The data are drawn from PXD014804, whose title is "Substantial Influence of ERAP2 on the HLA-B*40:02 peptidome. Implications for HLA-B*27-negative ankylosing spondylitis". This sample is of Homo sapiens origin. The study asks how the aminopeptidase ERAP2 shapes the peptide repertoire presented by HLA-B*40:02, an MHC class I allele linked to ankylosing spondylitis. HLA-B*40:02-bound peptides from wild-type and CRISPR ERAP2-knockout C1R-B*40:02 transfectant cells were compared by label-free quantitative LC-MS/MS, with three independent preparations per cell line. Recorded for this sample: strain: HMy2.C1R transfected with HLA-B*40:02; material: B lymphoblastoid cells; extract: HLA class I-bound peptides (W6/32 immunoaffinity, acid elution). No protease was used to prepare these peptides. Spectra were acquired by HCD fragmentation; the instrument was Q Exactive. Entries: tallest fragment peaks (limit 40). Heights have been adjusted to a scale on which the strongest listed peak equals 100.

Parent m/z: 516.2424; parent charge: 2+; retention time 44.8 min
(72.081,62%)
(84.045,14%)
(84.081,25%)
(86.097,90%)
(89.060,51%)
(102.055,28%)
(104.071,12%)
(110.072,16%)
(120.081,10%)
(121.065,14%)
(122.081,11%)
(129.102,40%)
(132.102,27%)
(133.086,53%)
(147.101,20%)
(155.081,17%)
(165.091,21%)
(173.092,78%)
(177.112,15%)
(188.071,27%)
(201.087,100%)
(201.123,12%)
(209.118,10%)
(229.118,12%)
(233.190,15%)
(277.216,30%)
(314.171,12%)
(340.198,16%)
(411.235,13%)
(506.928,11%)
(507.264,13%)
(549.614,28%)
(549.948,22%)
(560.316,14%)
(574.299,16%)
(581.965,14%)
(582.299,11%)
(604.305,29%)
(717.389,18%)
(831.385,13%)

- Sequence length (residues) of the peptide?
  Its length is 9 residues.

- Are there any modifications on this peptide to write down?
  No, there is none to report.

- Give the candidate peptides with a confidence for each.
  AEEQYAHAL [near certain]

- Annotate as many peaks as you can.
  132.102 (y_1), 340.198 (y_3), 411.235 (y_4), 574.299 (y_5), 201.087 (b_2), 173.092 (a_2), 84.045 (immonium E-H2O), 86.097 (immonium L/I), 102.055 (immonium E), 110.072 (immonium H)

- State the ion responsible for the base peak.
  The peak at m/z 201.087 comes from b_2, that is, the first 2 residues (AE), charge 1+.

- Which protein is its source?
  Dynein regulatory complex subunit 2 (CCDC65, Q8IXS2), residues 109 to 117.